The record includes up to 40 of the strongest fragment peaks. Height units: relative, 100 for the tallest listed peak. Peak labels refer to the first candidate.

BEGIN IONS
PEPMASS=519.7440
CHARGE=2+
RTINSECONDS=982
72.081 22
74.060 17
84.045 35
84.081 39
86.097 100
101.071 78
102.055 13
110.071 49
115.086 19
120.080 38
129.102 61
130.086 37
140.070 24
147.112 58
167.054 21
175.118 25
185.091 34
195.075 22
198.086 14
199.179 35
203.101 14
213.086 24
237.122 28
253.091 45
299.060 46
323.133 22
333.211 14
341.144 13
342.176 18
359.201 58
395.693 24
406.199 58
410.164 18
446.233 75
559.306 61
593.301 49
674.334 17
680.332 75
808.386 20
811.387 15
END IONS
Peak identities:
74.06,T immonium
84.05,E-H2O immonium
101.07,Q immonium
102.06,a1+
120.08,F immonium
175.12,y1+
203.10,a2+
213.09,b2-H2O+
341.14,b3-H2O+
342.18,y3-NH3+
359.20,y3+
395.69,y7-H2O++
446.23,y4+
593.30,y5+
680.33,y6+
808.39,y7+
First choice: ETQSFSPSR (prob. 99%)
Modified residues: none
Chemical formula: C43H67N13O17
Calculated monoisotopic mass: 1037.4778 Da
Error: -4.2 ppm
Matched intensity: 40%
Backbone bonds with an ion: 6 of 8
Source protein: Transcriptional regulatory protein DevR (DosR) (devR, A0A0K2G7Q0)
Location: 214-222
Species: Nitrospira moscoviensis
Apparently also in the isolation window: ILHDPESVK, 2+, precursor 519.28. Ions: y1+ 147.11, y3+ 333.21, y5+ 559.31, y6+ 674.33, y7+ 811.39

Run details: The sample under study is from Nitrospira moscoviensis. Sample conditions: run type: fraction series; strain: M-1; genome: NZ_CP011801.1; material: cells; medium: NOB mineral salts medium with nitrite; setting: membrane bioreactor, steady state; extract: soluble protein fraction, high pH reversed-phase fractionated; fraction: high pH fraction 2. The proteins underwent trypsin digestion. The instrument was Q Exactive.